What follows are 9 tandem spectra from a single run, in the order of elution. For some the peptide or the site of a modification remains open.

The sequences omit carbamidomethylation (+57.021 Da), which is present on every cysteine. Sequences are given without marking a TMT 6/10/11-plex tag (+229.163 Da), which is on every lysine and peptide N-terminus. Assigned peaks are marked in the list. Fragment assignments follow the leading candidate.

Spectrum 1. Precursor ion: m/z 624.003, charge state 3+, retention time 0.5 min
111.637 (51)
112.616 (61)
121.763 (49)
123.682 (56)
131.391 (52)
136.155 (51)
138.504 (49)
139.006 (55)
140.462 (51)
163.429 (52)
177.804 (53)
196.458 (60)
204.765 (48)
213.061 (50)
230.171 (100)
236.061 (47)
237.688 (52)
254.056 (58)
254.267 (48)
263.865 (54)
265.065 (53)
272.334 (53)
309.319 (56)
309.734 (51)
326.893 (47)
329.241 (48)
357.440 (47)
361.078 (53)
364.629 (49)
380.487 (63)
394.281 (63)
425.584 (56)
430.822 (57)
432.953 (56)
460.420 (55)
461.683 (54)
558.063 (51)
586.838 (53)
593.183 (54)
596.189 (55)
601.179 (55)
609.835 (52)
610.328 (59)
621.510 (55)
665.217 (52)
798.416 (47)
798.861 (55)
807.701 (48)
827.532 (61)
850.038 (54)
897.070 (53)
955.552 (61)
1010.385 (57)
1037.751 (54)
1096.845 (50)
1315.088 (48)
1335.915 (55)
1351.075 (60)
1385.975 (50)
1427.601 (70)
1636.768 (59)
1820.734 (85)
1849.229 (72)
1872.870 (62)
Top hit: unassigned

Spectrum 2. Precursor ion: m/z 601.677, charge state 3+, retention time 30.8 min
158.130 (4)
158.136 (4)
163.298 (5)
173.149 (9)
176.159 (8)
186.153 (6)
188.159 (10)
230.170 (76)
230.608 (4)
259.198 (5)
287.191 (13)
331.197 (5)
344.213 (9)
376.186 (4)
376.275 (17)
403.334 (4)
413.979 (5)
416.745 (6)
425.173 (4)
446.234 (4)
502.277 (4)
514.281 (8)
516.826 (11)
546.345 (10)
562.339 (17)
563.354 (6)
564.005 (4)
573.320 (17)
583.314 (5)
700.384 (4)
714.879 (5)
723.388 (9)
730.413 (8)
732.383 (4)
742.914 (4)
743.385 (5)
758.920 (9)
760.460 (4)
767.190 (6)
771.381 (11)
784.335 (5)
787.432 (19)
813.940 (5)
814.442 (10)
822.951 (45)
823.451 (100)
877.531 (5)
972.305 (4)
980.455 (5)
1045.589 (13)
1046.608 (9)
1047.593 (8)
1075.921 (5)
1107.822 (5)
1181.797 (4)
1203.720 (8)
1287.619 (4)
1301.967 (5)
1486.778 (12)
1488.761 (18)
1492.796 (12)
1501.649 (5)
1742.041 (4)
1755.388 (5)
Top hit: unknown

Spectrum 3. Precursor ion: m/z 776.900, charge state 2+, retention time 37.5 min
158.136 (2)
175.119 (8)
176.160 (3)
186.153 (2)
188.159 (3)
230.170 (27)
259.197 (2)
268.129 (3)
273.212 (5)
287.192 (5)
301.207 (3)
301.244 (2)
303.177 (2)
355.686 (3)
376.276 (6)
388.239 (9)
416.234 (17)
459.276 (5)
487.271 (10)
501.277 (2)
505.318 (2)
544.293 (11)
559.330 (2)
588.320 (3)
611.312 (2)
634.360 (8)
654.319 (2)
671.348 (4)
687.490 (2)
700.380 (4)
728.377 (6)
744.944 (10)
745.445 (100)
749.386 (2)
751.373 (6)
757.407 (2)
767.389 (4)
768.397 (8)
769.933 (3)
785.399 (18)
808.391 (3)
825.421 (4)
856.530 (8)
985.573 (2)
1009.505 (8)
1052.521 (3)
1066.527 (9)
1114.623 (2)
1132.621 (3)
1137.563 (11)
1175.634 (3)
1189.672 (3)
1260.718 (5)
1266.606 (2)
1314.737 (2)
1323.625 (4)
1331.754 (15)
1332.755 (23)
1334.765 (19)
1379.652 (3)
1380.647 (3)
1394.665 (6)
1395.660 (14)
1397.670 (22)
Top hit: not identified

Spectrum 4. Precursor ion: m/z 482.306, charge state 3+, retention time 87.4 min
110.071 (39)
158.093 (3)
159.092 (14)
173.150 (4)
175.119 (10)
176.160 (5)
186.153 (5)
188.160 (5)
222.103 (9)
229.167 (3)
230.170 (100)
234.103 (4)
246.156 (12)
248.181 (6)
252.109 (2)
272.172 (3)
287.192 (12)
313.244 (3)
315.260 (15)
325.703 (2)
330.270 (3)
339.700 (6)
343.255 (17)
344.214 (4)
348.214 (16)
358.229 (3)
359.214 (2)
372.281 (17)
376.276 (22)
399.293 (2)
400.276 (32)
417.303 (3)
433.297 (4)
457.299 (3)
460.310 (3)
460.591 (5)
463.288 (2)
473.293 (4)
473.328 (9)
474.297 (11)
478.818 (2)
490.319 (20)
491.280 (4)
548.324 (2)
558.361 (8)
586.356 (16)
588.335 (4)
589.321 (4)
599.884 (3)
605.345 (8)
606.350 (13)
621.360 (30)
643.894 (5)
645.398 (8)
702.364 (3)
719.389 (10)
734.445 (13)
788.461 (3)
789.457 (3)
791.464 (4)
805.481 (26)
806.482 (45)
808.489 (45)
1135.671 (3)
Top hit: not identified

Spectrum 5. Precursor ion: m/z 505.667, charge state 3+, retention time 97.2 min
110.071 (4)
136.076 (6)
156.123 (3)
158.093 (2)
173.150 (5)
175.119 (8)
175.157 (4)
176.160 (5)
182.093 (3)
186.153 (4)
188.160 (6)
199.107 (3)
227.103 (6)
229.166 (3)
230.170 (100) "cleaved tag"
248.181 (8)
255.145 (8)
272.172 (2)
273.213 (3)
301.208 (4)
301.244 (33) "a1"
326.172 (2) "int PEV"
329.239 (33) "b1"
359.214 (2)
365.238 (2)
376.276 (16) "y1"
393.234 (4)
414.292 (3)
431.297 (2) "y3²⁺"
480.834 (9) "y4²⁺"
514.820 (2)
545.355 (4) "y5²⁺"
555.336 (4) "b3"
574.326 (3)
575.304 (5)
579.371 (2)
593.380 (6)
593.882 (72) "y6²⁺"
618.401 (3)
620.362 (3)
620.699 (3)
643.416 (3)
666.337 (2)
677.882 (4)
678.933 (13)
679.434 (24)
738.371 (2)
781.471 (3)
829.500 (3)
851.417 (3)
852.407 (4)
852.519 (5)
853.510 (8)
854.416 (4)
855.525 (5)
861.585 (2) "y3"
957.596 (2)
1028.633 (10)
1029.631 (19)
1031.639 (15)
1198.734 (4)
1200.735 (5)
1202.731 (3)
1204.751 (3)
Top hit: VPEVQKK (probable)
PTMs: only the fixed ones | Calculated mass: 1513.9800 Da | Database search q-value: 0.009

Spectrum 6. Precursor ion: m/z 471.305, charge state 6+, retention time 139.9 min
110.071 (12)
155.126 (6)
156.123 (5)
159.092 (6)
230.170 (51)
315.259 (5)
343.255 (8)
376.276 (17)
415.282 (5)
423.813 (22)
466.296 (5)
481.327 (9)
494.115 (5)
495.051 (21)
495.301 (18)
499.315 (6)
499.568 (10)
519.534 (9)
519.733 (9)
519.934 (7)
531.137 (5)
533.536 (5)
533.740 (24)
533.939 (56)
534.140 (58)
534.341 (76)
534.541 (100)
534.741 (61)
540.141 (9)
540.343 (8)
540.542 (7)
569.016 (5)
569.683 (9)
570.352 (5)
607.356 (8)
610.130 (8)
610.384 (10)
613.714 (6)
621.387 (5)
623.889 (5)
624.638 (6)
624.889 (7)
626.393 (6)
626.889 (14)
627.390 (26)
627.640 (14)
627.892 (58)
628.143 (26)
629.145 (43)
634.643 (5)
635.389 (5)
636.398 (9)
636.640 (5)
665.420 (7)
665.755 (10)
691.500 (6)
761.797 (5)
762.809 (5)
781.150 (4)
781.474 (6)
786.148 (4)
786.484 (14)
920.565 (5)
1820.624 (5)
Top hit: not identified

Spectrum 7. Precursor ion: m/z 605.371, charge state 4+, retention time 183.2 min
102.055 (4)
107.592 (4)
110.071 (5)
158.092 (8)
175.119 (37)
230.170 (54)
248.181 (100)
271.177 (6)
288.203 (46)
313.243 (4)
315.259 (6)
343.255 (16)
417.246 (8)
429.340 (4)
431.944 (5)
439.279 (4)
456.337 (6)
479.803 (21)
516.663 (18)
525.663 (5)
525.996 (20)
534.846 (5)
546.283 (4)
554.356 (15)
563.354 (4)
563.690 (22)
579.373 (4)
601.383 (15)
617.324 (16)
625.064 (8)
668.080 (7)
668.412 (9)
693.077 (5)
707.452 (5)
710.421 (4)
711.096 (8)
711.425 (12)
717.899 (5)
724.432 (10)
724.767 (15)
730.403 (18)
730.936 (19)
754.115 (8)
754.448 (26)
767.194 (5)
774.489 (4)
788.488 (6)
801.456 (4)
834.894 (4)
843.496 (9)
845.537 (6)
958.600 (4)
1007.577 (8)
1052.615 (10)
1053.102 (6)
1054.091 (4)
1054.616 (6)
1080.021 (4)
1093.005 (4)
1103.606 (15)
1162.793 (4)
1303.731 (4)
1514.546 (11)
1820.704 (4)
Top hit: no peptide assigned

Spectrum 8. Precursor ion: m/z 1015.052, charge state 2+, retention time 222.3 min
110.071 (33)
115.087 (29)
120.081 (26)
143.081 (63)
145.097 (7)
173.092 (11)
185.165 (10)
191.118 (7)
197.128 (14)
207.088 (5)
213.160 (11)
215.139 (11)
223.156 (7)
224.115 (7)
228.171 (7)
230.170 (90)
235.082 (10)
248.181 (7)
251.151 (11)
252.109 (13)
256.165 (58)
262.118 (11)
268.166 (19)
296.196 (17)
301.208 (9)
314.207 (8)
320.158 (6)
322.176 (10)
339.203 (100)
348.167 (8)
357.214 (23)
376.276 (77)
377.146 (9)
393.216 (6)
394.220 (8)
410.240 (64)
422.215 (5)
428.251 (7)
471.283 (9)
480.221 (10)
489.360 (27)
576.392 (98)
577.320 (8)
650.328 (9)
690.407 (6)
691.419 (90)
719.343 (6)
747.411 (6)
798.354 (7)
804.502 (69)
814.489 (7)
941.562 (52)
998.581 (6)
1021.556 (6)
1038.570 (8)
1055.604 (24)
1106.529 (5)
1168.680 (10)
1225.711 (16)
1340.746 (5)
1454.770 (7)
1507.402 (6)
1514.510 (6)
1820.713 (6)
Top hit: unassigned

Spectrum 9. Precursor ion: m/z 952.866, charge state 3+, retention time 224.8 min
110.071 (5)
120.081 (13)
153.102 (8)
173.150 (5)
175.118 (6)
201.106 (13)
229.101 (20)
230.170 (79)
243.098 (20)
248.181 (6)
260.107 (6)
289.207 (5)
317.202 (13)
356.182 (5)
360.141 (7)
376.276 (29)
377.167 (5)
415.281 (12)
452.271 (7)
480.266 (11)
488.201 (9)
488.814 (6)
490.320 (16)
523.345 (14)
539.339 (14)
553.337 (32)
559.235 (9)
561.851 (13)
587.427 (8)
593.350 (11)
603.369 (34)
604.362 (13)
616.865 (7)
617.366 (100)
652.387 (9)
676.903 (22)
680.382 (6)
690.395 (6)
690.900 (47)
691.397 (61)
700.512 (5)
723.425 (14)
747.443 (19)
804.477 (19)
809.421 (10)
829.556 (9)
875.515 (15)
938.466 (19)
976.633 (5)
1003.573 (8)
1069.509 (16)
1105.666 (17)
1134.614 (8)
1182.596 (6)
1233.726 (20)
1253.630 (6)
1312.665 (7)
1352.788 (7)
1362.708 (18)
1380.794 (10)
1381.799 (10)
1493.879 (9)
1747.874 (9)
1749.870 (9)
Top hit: no confident match
Part of the spectrum fits: KIEFEQFLPMMQAISNNK, charge 3, m/z 952.53; its peaks: 376.276 (y1), 490.320 (y2), 604.362 (y3), 691.397 (y4), 700.512 (b2), 804.477 (y5), 829.556 (b3), 875.515 (y6), 976.633 (b4), 1003.573 (y7), 1105.666 (b5), 1134.614 (y8), 1233.726 (b6), 1362.708 (y10), 1380.794 (b7), 1493.879 (b8)

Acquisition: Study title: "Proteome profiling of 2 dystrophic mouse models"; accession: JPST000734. Sample origin: Mus musculus. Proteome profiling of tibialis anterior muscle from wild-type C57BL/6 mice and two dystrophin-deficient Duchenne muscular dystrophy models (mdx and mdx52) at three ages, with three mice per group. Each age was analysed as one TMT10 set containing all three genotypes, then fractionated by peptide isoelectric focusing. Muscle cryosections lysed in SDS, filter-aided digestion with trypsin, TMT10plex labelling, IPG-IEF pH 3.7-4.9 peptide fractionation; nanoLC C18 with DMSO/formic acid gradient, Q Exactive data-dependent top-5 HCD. Recorded for this sample: strain: C57BL/6 background; material: tibialis anterior muscle; health: mixed: healthy and Duchenne muscular dystrophy models; time: 16 weeks of age; multiplexed genotypes: wild type, mdx, mdx52 (3 mice each). Protease for the digest: trypsin. The instrument was Q Exactive, and the fragmentation method was HCD.